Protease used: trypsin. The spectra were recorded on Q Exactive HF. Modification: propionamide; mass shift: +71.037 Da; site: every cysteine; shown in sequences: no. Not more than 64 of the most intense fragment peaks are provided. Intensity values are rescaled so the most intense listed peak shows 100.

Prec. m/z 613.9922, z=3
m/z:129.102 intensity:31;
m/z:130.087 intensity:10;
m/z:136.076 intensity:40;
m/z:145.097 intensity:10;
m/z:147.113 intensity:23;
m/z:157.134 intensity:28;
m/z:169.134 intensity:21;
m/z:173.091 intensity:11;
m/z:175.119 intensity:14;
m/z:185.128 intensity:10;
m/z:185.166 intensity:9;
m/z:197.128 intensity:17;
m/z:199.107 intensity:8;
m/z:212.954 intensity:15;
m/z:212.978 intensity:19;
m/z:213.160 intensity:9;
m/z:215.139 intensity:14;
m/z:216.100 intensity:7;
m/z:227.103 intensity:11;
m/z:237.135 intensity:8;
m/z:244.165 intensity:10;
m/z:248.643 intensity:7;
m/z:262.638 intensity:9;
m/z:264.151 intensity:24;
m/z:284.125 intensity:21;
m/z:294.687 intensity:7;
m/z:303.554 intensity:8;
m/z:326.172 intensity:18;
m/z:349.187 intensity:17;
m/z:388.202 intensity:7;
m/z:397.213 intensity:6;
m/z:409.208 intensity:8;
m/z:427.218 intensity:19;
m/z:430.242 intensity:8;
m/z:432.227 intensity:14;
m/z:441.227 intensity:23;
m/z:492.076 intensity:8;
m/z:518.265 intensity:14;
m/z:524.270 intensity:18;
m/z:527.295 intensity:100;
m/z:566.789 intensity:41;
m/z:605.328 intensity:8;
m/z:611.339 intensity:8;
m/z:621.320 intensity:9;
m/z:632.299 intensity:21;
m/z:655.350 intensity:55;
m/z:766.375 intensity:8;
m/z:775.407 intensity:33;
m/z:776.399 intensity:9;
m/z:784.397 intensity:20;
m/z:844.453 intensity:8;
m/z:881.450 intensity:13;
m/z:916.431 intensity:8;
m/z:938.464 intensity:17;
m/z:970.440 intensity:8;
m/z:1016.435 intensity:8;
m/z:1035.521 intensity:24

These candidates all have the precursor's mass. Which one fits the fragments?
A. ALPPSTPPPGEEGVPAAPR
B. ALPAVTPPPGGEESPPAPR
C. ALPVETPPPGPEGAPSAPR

C, i.e. ALPVETPPPGPEGAPSAPR.

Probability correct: 99%
Ion assignments: y1 = 175.119; y4 = 430.242; y5 = 527.295; y5(2+) = 264.151; y7 = 655.350; y8 = 784.397; y9 = 881.450; y9(2+) = 441.227; y10 = 938.464; y11 = 1035.521; y11(2+) = 518.265; y12(2+) = 566.789; b2 = 185.128; b6 = 611.339; y8-H2O = 766.375; y9-H2O(2+) = 432.227; a2 = 157.134; int. PV-CO = 169.134; int. PV = 197.128; int. TP = 199.107; int. PE = 227.103; int. GPE = 284.125; int. PVE = 326.172; int. PPPG = 349.187; int. PVET = 427.218; int. PVETP = 524.270; int. PVETPP = 621.320